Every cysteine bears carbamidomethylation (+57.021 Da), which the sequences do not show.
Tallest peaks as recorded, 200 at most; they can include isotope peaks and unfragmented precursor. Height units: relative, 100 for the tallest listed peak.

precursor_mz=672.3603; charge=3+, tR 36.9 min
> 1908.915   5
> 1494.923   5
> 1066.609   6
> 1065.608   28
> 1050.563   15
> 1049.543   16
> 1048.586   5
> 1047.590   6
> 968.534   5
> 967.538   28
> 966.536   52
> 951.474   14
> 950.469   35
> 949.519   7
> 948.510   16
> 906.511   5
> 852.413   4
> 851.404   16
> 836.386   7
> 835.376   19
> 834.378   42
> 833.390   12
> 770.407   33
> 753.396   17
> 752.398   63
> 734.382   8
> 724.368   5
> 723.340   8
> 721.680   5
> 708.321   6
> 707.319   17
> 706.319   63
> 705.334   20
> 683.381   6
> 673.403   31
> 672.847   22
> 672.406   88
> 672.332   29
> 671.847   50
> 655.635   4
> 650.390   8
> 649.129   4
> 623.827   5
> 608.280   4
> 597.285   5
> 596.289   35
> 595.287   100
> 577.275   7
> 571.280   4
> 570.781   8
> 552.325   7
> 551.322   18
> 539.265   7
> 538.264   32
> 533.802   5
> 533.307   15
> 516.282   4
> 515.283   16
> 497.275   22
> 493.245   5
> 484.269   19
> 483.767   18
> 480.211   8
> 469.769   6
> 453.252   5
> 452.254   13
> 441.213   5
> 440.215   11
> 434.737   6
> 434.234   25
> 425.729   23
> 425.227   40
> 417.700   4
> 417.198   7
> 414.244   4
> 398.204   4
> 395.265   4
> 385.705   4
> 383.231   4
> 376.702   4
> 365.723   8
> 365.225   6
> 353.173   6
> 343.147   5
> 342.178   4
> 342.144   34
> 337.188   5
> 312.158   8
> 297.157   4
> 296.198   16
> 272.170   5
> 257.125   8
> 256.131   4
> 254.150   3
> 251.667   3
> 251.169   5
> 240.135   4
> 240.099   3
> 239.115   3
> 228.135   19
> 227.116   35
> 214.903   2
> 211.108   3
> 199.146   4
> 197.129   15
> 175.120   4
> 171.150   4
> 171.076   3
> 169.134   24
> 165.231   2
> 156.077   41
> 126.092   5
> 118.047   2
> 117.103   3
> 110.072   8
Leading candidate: [Acetyl]-VGSKTPASPVVVQQGPVDAH
Confidence in the match: secure
Mods: acetylation on the N-terminus | Elemental formula: C88H143N25O29 | Calculated mass: 2014.0484 Da | Share of listed intensity explained: 74% | Bond coverage: 14 of 19 | Protein's organism: Homo sapiens | Precursor neutral mass: 2014.059 Da | Residues the ladder does not order: V1-K4, P6-A7, P16-V17
Ions assigned:
  156.077 y1
  227.116 y2
  342.144 y3
  538.264 y5
  595.287 y6
  723.340 y7
  851.404 y8
  950.469 y9
  1049.543 y10
  414.244 b4
  515.283 b5
  683.381 b7
  770.407 b8
  385.705 b8(2+)
  434.234 b9(2+)
  966.536 b10
  483.767 b10(2+)
  1065.608 b11
  533.307 b11(2+)
  577.275 y6-18
  705.334 y7-18
  706.319 y7-17
  353.173 y7-18(2+)
  833.390 y8-18
  834.378 y8-17
  417.198 y8-18(2+)
  497.275 b5-18
  752.398 b8-18
  376.702 b8-18(2+)
  425.227 b9-18(2+)
  948.510 b10-18
  1047.590 b11-18
  169.134 int(PV-28)
  171.150 int(VV-28)
  197.129 int(PV)
  199.146 int(VV)
  228.135 int(VQ)
  254.150 int(GPV)
  256.131 int(PAS)
  257.125 int(QQ)
  296.198 int(PVV)
  312.158 int(PVD)
  383.231 int(SPVV)
  395.265 int(PVVV)
  452.254 int(PASPV)
  551.322 int(PASPVV)
  110.072 imm H
  343.147 y3+i
  417.700 y8-18(2+)+i
  425.729 b9-18(2+)+i
  434.737 b9(2+)+i
  484.269 b10(2+)+i
  516.282 b5+i
  539.265 y5+i
  552.325 int(PASPVV)+i
  596.289 y6+i
  707.319 y7-17+i
  708.321 y7-17+2i
  753.396 b8-18+i
  835.376 y8-17+i
  836.386 y8-17+2i
  852.413 y8+i
  949.519 b10-18+i
  951.474 y9+i
  967.538 b10+i
  968.534 b10+2i
  1048.586 b11-18+i
  1066.609 b11+i

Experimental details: The origin of the sample is Homo sapiens. Fragmentation mode: HCD.